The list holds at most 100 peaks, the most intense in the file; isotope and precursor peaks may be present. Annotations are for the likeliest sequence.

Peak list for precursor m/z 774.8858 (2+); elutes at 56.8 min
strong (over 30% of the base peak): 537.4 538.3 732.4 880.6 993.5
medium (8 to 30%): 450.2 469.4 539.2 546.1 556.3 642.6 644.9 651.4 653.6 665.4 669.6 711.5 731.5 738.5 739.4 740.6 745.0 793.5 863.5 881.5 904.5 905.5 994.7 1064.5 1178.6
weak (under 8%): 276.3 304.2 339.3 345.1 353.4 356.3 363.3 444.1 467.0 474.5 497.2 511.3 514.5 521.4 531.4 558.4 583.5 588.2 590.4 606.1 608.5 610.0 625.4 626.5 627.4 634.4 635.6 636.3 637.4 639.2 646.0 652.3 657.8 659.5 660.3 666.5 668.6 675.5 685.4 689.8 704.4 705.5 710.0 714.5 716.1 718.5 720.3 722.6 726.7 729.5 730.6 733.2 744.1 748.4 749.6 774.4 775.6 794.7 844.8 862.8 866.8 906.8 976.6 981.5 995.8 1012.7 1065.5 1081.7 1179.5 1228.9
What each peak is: 276.3 -> y2 +TR | 363.3 -> y3 +S | 450.2 -> y4 +S | 537.4 -> y5 +S | 665.4 -> y6 +Q | 793.5 -> y7 +Q | 880.6 -> y8 +S | 993.5 -> y9 +L | 1064.5 -> y10 +A | 1178.6 -> y11 +N | 556.3 -> b5 | 669.6 -> b6 +L | 1012.7 -> b9 +SQQ | 863.5 -> y8-NH3 | 976.6 -> y9-NH3 | 644.9 -> y12-H2O 2+ | 538.3 -> b5-H2O | 651.4 -> b6-H2O | 738.5 -> b7-H2O | 1081.7 -> b10-H2O | 539.2 -> b5-H2O isotope | 666.5 -> y6 isotope | 881.5 -> y8 isotope | 994.7 -> y9 isotope | 1065.5 -> y10 isotope | 1179.5 -> y11 isotope
Sequence: ELQNALSQQSSSTR
ID confidence: high, 99%
Mods: none
Formula: C61H105N21O26
Mass error: +2.0 ppm
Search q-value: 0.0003
Neutral mass: 1547.757 Da
Residues the ladder does not order: E1-Q3, T13-R14

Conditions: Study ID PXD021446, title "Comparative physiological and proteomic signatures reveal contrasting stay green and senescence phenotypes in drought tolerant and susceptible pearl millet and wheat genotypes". Organisms in this study: Triticum aestivum and [Pennisetum] glaucum subsp. monodii. Sample details: extract: total protein, SDS-PAGE pre-fractionated, in-gel tryptic digest. Proteolysis was carried out with trypsin. Recorded with CID fragmentation (instrument: LTQ Orbitrap Elite). Fragment tolerance: 0.5 m/z.